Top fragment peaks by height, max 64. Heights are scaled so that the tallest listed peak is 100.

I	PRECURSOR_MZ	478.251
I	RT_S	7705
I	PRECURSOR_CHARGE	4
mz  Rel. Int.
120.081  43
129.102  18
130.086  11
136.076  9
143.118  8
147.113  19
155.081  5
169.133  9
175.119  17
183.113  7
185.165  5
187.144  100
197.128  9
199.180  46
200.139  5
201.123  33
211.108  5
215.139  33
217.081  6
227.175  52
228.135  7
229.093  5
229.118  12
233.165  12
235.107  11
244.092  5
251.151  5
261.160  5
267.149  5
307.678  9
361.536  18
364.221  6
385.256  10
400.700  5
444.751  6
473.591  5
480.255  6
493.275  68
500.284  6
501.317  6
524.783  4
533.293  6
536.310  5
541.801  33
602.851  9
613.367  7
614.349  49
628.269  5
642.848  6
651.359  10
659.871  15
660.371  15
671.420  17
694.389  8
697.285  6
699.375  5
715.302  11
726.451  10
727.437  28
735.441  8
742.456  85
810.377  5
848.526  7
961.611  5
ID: DFIHDSLPPVLTDRER
Estimated confidence: high
Formula: C84H132N24O27
Share of listed intensity explained: 23%
Bond coverage: 7 of 15
Protein match: Ribosomal oxygenase 1 (RIOX1, Q9H6W3)
Protein positions: 504-519
Species: Homo sapiens
Order taken from the database: D1-H4, V10-E15
Peak assignments: y_1 (175.12), y_7++ (444.75), y_8++ (493.28), y_9++ (541.80), y_9+++ (361.54), y_12++ (699.38), b_5 (628.27), b_6 (715.30), y_9-NH3++ (533.29), b_7-H2O (810.38), a_2 (235.11), Imm-F (120.08)
Likely interfering peptide: LNNELLAKFLEK/3 at m/z 477.95, with y_1 (147.11), b_2 (228.14), y_4 (536.31), y_6 (735.44), y_7 (848.53), y_8 (961.61)

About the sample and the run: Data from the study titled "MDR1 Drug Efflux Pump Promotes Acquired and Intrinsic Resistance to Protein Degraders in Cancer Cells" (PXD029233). Sample source (organism): Homo sapiens. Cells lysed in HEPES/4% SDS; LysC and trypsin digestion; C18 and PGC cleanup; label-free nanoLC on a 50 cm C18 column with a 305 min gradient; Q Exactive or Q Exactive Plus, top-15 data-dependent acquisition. Experimental condition: strain: SUM159; material: cancer cells; resistance: MZ1-resistant; extract: total proteome. enzyme=trypsin. Tandem mass spectra were obtained by HCD.